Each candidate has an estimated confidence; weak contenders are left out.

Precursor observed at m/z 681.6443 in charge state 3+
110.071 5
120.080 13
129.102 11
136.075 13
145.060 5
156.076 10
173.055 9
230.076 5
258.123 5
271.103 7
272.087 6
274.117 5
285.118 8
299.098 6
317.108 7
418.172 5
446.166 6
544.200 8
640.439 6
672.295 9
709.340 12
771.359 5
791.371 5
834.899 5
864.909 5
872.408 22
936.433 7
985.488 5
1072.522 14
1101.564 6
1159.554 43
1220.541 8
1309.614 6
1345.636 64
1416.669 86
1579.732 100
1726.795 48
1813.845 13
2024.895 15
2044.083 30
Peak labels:
- y1, 156.076
- y2, 285.118
- y5, 544.200
- y6, 672.295
- y7, 771.359
- y8, 872.408
- y9, 985.488
- y10, 1072.522
- y11, 1159.554
- y12, 1345.636
- y13, 1416.669
- y14, 1579.732
- y15, 1726.795
- y16, 1813.845
- b2, 173.055
- b3, 230.076
- b4, 317.108
- b4-H2O, 299.098
- b5-H2O, 446.166
- a2, 145.060
- int AW, 258.123
- int WS, 274.117
- Imm-H, 110.071
- Imm-F, 120.080
- Imm-Y, 136.075
Possible peptides:
- GDGSFYAWSSLTVKSGDEH	99%
Modifications: none
Elemental formula: C90H127N23O32
Matched intensity: 79%
Bond coverage: 15 of 18
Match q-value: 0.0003
Protein match: IgG receptor FcRn large subunit p51 (FCGRT, F6R592)
Residues: 263-281
Taxon: Bos taurus
Neutral mass: 2041.911 Da
Residues the ladder does not order: G1-D2, S15-D17

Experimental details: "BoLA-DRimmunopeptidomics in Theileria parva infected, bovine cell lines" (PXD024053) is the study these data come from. The sample under study is from Bos taurus. Data were acquired on peptides that had not been treated with a protease.